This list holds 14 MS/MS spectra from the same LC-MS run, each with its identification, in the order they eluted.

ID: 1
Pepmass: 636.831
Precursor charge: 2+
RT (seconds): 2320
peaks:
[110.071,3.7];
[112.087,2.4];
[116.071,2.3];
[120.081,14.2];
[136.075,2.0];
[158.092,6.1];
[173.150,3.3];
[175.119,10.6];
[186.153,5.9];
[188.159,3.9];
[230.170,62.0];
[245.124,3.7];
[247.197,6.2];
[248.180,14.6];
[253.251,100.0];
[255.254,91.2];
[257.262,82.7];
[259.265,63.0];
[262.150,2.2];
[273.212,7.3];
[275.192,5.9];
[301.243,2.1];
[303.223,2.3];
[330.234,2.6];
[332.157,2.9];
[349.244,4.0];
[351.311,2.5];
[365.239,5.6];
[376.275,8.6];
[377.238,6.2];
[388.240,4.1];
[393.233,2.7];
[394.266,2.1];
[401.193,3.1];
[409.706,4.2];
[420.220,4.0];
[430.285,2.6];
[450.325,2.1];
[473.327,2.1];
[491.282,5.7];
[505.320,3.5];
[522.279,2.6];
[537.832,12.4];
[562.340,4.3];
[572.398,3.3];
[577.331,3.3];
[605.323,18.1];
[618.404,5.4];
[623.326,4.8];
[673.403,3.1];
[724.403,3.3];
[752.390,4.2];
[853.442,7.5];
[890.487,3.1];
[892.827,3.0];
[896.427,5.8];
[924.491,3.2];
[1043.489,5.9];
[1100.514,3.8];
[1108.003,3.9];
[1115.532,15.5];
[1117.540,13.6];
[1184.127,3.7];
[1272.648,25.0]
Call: [+229.1629]-FNNFTASSR (good, 90%)
Modifications: a TMT 6/10/11-plex tag on the N-terminus
Fragment assignments:
112.087 Imm-R-NH3
120.081 Imm-F
158.092 y1-NH3
175.119 y1
230.170 whole tag
245.124 y2-NH3
262.150 y2
332.157 y3-NH3
349.244 a1
377.238 b1
420.220 y4
491.282 b2
577.331 a3
605.323 b3
724.403 a4
752.390 b4
853.442 b5
896.427 y8
924.491 b6
1272.648 precursor

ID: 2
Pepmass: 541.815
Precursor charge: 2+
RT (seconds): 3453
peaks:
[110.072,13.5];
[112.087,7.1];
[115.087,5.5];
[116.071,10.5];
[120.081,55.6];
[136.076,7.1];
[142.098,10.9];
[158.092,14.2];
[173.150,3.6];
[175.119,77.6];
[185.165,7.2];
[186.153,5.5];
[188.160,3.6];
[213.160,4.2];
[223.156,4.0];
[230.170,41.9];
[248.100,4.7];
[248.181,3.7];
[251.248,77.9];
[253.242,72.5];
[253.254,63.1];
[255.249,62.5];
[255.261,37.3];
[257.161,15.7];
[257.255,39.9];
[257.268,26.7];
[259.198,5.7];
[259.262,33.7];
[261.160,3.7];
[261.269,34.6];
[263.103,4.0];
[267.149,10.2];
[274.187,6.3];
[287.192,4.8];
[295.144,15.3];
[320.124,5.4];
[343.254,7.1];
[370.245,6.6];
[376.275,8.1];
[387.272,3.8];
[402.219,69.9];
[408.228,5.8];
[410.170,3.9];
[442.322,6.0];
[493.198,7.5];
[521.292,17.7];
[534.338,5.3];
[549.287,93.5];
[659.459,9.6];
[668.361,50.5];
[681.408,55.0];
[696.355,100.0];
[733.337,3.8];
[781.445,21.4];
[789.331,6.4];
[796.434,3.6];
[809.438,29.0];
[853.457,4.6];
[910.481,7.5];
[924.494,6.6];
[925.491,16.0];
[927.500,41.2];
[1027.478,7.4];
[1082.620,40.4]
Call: [+229.1629]-GDFFLVR (firm, 99%)
Modifications: a TMT 6/10/11-plex tag on the N-terminus
Fragment assignments:
112.087 Imm-R-NH3
120.081 Imm-F
158.092 y1-NH3
175.119 y1
230.170 whole tag
257.161 y2-NH3
259.198 a1
274.187 y2
287.192 b1
370.245 y3-NH3
387.272 y3
402.219 b2
408.228 FFL internal
410.170 DFF internal
521.292 a3
534.338 y4
549.287 b3
668.361 a4
681.408 y5
696.355 b4
781.445 a5
796.434 y6
809.438 b5
1082.620 precursor

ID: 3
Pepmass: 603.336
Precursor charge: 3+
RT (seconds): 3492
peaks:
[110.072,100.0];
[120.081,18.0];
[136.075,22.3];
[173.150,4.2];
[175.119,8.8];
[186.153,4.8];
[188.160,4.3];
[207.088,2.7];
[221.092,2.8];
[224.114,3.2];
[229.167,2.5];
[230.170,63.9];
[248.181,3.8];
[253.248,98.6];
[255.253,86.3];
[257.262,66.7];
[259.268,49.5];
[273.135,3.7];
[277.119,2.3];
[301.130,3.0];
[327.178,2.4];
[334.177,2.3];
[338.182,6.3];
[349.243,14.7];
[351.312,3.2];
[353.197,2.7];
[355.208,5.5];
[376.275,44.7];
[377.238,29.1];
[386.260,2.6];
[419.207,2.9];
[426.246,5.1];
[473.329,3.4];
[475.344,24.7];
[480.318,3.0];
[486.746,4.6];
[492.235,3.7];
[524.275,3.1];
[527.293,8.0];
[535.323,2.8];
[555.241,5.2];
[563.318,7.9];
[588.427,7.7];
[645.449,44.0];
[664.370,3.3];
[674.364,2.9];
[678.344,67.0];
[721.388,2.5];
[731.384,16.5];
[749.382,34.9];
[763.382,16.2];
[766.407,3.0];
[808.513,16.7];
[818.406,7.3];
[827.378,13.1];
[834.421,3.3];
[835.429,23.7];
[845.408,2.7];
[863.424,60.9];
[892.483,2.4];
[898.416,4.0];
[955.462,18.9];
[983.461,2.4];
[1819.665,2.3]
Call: [+229.1629]-FWDANHYGLVK[+229.1629] (firm, 99%)
Modifications: a TMT 6/10/11-plex tag on the N-terminus and a TMT 6/10/11-plex tag on K11
Fragment assignments:
110.072 Imm-H
120.081 Imm-F
136.075 Imm-Y
221.092 YG internal
230.170 whole tag
273.135 HY-CO internal
301.130 HY internal
334.177 YGL internal
349.243 a1
376.275 y1
377.238 b1
475.344 y2
492.235 b6-NH3++
535.323 a2
563.318 b2
588.427 y3
645.449 y4
678.344 b3
721.388 a4
749.382 b4
808.513 y5
835.429 a5
845.408 b5-H2O
863.424 b5
983.461 b6-NH3

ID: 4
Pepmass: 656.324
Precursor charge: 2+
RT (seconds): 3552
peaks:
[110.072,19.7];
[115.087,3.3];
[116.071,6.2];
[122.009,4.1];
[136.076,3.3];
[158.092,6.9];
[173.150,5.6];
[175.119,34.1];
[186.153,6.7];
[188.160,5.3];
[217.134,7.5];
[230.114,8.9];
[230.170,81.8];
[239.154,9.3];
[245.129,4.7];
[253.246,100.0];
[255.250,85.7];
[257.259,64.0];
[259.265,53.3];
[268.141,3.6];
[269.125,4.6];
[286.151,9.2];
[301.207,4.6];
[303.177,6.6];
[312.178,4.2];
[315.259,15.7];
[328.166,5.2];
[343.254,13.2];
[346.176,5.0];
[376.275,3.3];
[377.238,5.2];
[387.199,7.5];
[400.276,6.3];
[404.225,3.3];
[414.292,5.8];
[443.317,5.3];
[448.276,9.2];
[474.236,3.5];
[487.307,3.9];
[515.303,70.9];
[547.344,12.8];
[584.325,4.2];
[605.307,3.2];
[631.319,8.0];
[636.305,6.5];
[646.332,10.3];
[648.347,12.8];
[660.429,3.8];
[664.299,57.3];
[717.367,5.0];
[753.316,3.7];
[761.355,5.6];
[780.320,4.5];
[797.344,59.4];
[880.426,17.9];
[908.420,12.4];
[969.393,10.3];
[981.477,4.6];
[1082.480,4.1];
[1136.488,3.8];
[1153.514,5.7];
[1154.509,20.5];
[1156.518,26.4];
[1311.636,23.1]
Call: [+229.1629]-LGDC[+45.9877]PFTQR (good, 90%)
Fragment assignments:
158.092 y1-NH3
175.119 y1
230.170 whole tag
286.151 y2-NH3
303.177 y2
315.259 a1
328.166 PFT-H2O internal
343.254 b1
346.176 PFT internal
387.199 y3-NH3
400.276 b2
404.225 y3
474.236 PFTQ internal
487.307 a3
515.303 b3
631.319 y5-NH3
636.305 a4
648.347 y5
664.299 b4
761.355 b5
780.320 y6-NH3
797.344 y6
880.426 a6
908.420 b6
969.393 y8
1311.636 precursor

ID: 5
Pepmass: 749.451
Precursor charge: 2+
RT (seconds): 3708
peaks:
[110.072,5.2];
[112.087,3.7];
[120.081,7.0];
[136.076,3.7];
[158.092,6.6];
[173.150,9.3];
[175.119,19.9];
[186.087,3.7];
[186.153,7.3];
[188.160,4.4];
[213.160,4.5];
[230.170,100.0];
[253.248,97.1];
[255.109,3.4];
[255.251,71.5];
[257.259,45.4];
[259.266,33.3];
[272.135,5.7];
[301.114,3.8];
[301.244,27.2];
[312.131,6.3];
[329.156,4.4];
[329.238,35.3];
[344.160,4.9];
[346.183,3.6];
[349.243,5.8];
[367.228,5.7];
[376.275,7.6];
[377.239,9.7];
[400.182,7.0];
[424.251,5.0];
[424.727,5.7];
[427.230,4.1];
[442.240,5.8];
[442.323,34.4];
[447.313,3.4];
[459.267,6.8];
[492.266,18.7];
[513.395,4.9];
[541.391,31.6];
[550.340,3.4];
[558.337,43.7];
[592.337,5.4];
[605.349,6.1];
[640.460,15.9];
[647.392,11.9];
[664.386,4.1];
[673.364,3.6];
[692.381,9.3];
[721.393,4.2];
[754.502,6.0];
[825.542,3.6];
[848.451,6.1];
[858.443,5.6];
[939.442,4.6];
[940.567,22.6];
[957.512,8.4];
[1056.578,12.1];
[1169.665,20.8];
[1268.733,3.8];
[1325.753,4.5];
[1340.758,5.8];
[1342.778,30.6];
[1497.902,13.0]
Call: [+229.1629]-VLVVNADVLGNR (firm, 99%)
Modifications: a TMT 6/10/11-plex tag on the N-terminus
Fragment assignments:
112.087 Imm-R-NH3
158.092 y1-NH3
175.119 y1
230.170 whole tag
272.135 y2-NH3
301.114 NAD internal
301.244 a1
329.156 y3-NH3
329.238 b1
346.183 y3
400.182 VNAD internal
442.240 y4-NH3
442.323 b2
459.267 y4
513.395 a3
541.391 b3
558.337 y5
640.460 b4
673.364 y6
754.502 b5
825.542 b6
858.443 y8
940.567 b7
957.512 y9
1056.578 y10
1169.665 y11
1497.902 precursor

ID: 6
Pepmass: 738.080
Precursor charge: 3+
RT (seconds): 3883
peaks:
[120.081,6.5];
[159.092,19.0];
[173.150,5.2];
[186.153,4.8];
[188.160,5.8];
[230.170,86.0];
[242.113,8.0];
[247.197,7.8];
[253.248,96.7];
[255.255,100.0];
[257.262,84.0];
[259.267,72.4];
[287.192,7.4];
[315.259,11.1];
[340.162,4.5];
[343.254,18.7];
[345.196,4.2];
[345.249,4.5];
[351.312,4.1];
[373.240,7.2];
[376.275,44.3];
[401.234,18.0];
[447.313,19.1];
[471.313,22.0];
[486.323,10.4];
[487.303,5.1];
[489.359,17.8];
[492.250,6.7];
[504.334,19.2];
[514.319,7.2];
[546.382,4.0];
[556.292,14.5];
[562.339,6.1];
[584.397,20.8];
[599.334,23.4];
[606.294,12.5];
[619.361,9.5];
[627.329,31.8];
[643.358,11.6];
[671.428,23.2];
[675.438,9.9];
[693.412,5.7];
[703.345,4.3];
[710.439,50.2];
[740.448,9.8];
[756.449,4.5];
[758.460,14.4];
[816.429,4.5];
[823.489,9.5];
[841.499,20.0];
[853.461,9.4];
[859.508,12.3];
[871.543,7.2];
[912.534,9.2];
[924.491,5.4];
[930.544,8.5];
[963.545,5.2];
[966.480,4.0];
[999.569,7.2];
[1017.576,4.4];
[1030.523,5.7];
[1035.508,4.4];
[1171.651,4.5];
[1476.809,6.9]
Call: [+229.1629]-LQLSSTASATVASFDQK[+229.1629] (firm, 99%)
Modifications: a TMT 6/10/11-plex tag on the N-terminus and a TMT 6/10/11-plex tag on K17
Fragment assignments:
120.081 Imm-F
230.170 whole tag
315.259 a1
343.254 b1
376.275 y1
471.313 b2
486.323 y2-H2O
487.303 y2-NH3
504.334 y2
584.397 b3
619.361 y3
671.428 b4
740.448 b5-H2O
758.460 b5
841.499 b6-H2O
853.461 y5
859.508 b6
912.534 b7-H2O
924.491 y6
930.544 b7
999.569 b8-H2O
1017.576 b8
1171.651 b10-H2O

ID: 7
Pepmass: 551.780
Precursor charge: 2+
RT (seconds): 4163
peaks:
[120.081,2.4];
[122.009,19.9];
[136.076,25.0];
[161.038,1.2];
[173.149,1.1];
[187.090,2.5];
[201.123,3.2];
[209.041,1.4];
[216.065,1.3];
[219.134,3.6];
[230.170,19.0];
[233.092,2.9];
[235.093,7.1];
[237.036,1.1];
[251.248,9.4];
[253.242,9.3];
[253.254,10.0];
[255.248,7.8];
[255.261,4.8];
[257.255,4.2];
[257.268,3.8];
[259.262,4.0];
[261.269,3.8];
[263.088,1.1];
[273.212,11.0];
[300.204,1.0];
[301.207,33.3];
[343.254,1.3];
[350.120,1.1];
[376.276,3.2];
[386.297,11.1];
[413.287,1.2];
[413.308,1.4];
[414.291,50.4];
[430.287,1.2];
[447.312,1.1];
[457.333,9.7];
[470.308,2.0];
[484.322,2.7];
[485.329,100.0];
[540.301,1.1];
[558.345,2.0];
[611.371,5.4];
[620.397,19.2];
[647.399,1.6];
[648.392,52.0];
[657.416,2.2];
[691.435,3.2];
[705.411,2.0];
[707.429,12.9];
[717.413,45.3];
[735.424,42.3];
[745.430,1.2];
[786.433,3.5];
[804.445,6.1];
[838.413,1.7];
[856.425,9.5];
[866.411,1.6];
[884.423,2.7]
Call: [+229.1629]-ALAYSC[+45.9877]LS (good, 90%)
Fragment assignments:
136.076 Imm-Y
201.123 y2-H2O
209.041 SC[+45.9877]-CO internal
219.134 y2
230.170 whole tag
235.093 C[+45.9877]L-CO internal
237.036 SC[+45.9877] internal
263.088 C[+45.9877]L internal
273.212 a1
301.207 b1
350.120 y3-H2O
386.297 a2
414.291 b2
457.333 a3
485.329 b3
620.397 a4
648.392 b4
707.429 a5
717.413 b5-H2O
735.424 b5
856.425 a6
866.411 b6-H2O
884.423 b6

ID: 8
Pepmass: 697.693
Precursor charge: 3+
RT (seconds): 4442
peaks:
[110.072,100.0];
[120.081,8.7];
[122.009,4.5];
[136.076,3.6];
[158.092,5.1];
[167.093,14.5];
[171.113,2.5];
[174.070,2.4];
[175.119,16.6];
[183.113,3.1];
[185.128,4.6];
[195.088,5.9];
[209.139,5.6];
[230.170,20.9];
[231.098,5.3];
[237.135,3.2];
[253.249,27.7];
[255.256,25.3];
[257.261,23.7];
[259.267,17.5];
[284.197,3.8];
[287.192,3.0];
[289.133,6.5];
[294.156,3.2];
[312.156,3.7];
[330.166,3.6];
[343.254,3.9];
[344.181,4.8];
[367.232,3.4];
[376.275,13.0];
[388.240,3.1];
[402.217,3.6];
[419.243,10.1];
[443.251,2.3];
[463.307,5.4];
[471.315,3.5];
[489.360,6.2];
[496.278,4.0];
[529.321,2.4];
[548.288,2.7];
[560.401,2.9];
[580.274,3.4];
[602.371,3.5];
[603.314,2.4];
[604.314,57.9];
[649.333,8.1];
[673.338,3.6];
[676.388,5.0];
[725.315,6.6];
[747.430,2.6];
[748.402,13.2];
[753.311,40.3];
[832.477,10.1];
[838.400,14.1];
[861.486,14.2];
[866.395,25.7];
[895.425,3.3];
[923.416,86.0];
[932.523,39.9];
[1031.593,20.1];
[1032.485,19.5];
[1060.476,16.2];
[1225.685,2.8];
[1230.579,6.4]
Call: [+229.1629]-GTTDC[+45.9877]LGHVALVTELMR (good, 90%)
Fragment assignments:
110.072 Imm-H
158.092 y1-NH3
167.093 GH-CO internal
171.113 LG internal
175.119 y1
185.128 AL internal
195.088 GH internal
209.139 HV-CO internal
230.170 whole tag
231.098 TE internal
237.135 HV internal
284.197 VAL internal
287.192 b1
289.133 y2-NH3
294.156 GHV internal
312.156 VTE-H2O internal
330.166 VTE internal
344.181 TEL internal
388.240 b2
402.217 y3-NH3
419.243 y3
443.251 LVTE internal
548.288 y4
580.274 b9++
604.314 b4
649.333 y5
725.315 a5
748.402 y6
753.311 b5
838.400 a6
861.486 y7
866.395 b6
895.425 a7
923.416 b7
932.523 y8
1031.593 y9
1032.485 a8
1060.476 b8
1230.579 b10

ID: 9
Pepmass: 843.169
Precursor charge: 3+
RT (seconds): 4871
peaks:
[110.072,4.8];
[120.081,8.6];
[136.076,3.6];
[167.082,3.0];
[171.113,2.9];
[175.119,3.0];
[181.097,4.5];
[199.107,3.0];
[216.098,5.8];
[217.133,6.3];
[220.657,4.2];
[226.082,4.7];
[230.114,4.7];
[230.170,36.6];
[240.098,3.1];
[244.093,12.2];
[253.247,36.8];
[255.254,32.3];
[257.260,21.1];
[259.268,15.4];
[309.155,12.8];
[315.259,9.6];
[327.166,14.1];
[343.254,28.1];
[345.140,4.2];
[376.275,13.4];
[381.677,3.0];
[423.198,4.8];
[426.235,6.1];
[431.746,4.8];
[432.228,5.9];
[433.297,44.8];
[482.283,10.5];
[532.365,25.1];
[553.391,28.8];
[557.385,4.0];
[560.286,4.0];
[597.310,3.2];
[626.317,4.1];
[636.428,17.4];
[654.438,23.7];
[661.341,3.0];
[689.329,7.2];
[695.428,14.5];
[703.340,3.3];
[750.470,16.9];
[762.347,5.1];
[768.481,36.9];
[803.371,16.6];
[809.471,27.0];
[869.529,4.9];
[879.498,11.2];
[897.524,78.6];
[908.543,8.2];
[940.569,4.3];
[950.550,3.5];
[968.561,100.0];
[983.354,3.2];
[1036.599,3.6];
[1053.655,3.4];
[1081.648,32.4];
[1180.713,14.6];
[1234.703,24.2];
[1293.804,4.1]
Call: [+229.1629]-LPLTNEAIVIPTQVNYVGK[+229.1629] (firm, 99%)
Modifications: a TMT 6/10/11-plex tag on the N-terminus and a TMT 6/10/11-plex tag on K19
Fragment assignments:
136.076 Imm-Y
171.113 PT-CO internal
181.097 PT-H2O internal
199.107 PT internal
216.098 TN internal
226.082 NE-H2O internal
230.114 TQ internal
230.170 whole tag
244.093 NE internal
309.155 PTQ-H2O internal
315.259 a1
327.166 PTQ internal
343.254 b1
345.140 TNE internal
376.275 y1
426.235 PLTN internal
433.297 y2
532.365 y3
553.391 b3
626.317 PLTNEA internal
636.428 b4-H2O
654.438 b4
695.428 y4
703.340 PTQVNY internal
750.470 b5-H2O
768.481 b5
809.471 y5
869.529 a6
897.524 b6
908.543 y6
940.569 a7
950.550 b7-H2O
968.561 b7
1036.599 y7
1053.655 a8
1081.648 b8
1180.713 b9
1234.703 y9
1293.804 b10

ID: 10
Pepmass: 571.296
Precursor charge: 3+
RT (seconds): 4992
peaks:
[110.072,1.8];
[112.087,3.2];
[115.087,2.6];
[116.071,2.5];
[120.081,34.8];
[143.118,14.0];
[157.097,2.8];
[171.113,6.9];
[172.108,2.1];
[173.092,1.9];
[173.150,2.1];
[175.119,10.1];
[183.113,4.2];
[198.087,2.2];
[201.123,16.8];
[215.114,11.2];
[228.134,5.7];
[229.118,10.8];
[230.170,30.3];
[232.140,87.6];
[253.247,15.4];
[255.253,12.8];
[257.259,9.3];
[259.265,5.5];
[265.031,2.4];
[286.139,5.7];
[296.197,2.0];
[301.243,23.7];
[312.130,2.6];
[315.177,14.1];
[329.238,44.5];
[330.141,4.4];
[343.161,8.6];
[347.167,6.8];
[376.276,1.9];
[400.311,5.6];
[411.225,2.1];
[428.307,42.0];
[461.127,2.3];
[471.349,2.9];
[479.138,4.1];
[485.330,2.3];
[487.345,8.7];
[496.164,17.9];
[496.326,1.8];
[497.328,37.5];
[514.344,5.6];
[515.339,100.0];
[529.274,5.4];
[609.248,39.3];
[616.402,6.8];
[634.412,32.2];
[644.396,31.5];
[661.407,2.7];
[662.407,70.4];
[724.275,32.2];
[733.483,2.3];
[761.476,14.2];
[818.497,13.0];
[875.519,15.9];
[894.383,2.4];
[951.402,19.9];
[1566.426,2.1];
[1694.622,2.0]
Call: [+229.1629]-VVSFVGGLDLC[+45.9877]DGR (good, 90%)
Fragment assignments:
112.087 Imm-R-NH3
120.081 Imm-F
143.118 GL-CO internal
157.097 VG internal
171.113 GL internal
175.119 y1
201.123 LD-CO internal
215.114 y2-NH3
228.134 GGL internal
229.118 LD internal
230.170 whole tag
232.140 y2
265.031 C[+45.9877]D internal
286.139 GLD internal
301.243 a1
329.238 b1
330.141 y3-NH3
343.161 GGLD internal
347.167 y3
400.311 a2
428.307 b2
479.138 y4-NH3
487.345 a3
496.164 y4
497.328 b3-H2O
515.339 b3
609.248 y5
634.412 a4
644.396 b4-H2O
662.407 b4
724.275 y6
733.483 a5
761.476 b5
818.497 b6
875.519 b7
894.383 y8
951.402 y9

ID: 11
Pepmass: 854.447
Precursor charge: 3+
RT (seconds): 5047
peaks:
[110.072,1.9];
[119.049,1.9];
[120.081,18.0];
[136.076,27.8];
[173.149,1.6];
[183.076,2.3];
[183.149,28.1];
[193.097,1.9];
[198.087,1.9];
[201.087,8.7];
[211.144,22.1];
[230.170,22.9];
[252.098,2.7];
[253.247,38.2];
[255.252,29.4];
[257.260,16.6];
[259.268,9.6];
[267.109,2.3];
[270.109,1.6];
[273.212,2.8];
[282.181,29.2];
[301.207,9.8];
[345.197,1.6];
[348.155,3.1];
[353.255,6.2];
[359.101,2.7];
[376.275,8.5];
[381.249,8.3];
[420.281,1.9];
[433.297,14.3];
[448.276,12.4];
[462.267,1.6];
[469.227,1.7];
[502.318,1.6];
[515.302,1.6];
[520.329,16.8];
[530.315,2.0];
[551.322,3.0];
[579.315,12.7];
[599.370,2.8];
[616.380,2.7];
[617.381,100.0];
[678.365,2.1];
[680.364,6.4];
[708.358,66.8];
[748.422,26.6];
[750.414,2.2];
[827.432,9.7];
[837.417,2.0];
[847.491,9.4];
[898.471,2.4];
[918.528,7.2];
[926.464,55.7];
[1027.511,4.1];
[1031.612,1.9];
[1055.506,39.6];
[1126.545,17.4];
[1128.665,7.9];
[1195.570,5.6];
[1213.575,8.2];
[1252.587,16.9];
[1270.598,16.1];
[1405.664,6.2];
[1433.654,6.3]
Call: [+229.1629]-AFMEFAEASGYPIAVMPSGK[+229.1629] (firm, 99%)
Modifications: a TMT 6/10/11-plex tag on the N-terminus and a TMT 6/10/11-plex tag on K20
Fragment assignments:
120.081 Imm-F
136.076 Imm-Y
183.076 AE-H2O internal
183.149 PI-CO internal
201.087 AE internal
211.144 PI internal
230.170 whole tag
273.212 a1
282.181 PIA internal
301.207 b1
348.155 EFA internal
376.275 y1
381.249 PIAV internal
420.281 a2
433.297 y2
448.276 b2
502.318 y3-H2O
520.329 y3
551.322 a3
579.315 b3
599.370 y4-H2O
617.381 y4
680.364 a4
708.358 b4
748.422 y5
837.417 b5-H2O
847.491 y6
898.471 a6
918.528 y7
926.464 b6
1027.511 a7
1031.612 y8
1055.506 b7
1126.545 b8
1128.665 y9
1195.570 b9-H2O
1213.575 b9
1252.587 b10-H2O
1270.598 b10
1405.664 a11
1433.654 b11

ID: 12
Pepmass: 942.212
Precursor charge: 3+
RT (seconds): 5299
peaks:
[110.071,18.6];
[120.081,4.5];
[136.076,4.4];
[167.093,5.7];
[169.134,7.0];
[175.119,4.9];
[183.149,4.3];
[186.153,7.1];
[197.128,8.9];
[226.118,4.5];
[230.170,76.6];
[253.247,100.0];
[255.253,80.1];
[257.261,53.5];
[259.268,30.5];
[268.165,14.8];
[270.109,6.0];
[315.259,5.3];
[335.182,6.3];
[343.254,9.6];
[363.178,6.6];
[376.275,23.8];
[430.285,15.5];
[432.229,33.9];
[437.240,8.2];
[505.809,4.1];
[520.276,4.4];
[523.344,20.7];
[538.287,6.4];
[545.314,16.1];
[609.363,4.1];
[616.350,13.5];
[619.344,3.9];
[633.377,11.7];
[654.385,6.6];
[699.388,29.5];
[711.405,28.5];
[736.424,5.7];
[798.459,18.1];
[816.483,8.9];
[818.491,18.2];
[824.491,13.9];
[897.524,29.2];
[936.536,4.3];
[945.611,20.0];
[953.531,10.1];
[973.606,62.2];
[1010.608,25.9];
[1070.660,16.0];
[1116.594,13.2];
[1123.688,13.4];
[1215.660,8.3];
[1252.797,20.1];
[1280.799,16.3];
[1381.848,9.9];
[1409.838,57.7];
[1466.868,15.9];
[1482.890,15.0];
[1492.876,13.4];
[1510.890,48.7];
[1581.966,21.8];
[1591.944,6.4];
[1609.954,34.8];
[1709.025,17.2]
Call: [+229.1629]-SDLAK[+229.1629]PPLETVVYEIGMFK[+229.1629] (firm, 99%)
Modifications: a TMT 6/10/11-plex tag on the N-terminus, a TMT 6/10/11-plex tag on K5 and a TMT 6/10/11-plex tag on K19
Fragment assignments:
120.081 Imm-F
136.076 Imm-Y
230.170 whole tag
376.275 y1
432.229 b2
437.240 PPLE internal
523.344 y2
538.287 PPLET internal
545.314 b3
616.350 b4
654.385 y3
699.388 y10-H2O++
711.405 y4
824.491 y5
945.611 a5
953.531 y6
973.606 b5
1070.660 b6
1116.594 y7
1215.660 y8
1252.797 a8
1280.799 b8
1381.848 a9
1409.838 b9
1482.890 a10
1492.876 b10-H2O
1510.890 b10
1581.966 a11
1591.944 b11-H2O
1609.954 b11
1709.025 b12

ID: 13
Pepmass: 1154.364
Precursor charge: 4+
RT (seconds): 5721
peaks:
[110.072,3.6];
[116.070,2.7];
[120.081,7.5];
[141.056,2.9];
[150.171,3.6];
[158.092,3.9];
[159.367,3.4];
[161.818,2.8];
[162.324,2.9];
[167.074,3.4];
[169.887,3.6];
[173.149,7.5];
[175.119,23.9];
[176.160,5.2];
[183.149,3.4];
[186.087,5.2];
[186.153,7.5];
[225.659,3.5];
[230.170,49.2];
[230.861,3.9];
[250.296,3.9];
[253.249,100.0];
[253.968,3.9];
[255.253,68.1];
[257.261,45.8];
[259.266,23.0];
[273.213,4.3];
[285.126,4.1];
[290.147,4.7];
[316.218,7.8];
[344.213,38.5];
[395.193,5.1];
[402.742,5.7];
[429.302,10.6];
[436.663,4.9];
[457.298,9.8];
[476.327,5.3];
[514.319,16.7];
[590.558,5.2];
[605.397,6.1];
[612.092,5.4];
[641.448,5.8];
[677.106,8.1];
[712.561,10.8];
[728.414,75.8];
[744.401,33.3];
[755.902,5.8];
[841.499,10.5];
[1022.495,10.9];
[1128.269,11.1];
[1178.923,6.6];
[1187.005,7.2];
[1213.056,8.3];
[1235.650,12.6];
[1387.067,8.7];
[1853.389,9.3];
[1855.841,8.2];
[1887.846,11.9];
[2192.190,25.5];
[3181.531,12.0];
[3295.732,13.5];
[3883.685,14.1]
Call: [+229.1629]-NLGVDLPIDYTK[+229.1629]ENFEDLPEK[+229.1629]FDVIYDAVGQVDR (good, 90%)
Modifications: a TMT 6/10/11-plex tag on the N-terminus, a TMT 6/10/11-plex tag on K12 and a TMT 6/10/11-plex tag on K21
Fragment assignments:
120.081 Imm-F
158.092 y1-NH3
175.119 y1
230.170 whole tag
290.147 y2
316.218 a1
344.213 b1
429.302 a2
457.298 b2
514.319 b3
728.414 b5
744.401 y7
841.499 b6
1022.495 y9

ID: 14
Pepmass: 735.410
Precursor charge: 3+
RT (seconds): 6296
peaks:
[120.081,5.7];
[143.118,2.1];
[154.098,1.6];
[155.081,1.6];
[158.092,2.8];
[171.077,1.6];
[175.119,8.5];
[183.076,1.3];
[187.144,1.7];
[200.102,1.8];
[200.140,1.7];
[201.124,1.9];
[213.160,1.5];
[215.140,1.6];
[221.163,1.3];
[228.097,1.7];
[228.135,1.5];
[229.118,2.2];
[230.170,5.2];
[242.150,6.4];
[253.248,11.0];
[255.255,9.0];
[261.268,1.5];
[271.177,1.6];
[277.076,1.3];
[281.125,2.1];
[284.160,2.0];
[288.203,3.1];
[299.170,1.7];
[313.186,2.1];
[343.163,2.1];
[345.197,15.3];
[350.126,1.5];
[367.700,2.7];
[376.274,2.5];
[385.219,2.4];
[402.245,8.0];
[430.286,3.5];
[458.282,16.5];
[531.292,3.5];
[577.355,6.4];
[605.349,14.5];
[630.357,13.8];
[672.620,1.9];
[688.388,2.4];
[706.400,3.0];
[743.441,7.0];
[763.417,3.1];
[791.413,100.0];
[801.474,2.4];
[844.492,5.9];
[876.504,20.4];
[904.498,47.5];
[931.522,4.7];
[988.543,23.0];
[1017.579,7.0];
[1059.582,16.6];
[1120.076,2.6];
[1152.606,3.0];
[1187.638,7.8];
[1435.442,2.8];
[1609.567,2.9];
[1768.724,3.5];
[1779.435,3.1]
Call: [+229.1629]-DLFEGILQAGSTIVENLR (firm, 99%)
Modifications: a TMT 6/10/11-plex tag on the N-terminus
Fragment assignments:
120.081 Imm-F
158.092 y1-NH3
175.119 y1
187.144 TI-CO internal
200.102 QA internal
200.140 NL-CO internal
201.124 VE-CO internal
213.160 IV internal
215.140 TI internal
228.135 NL internal
229.118 VE internal
230.170 whole tag
242.150 LQ internal
271.177 y2-NH3
288.203 y2
313.186 LQA internal
343.163 VEN internal
345.197 b1
385.219 y3-NH3
402.245 y3
430.286 a2
458.282 b2
531.292 y4
577.355 a3
605.349 b3
630.357 y5
743.441 y6
763.417 a5
791.413 b5
844.492 y7
876.504 a6
904.498 b6
931.522 y8
988.543 y9
1017.579 b7
1059.582 y10
1187.638 y11

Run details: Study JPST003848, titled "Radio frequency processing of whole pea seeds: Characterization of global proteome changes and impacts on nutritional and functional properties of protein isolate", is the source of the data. The material is from Lathyrus oleraceus subsp. oleraceus. The sample: material: seed protein isolate. For digestion, trypsin was used. Analysis was carried out on Q Exactive.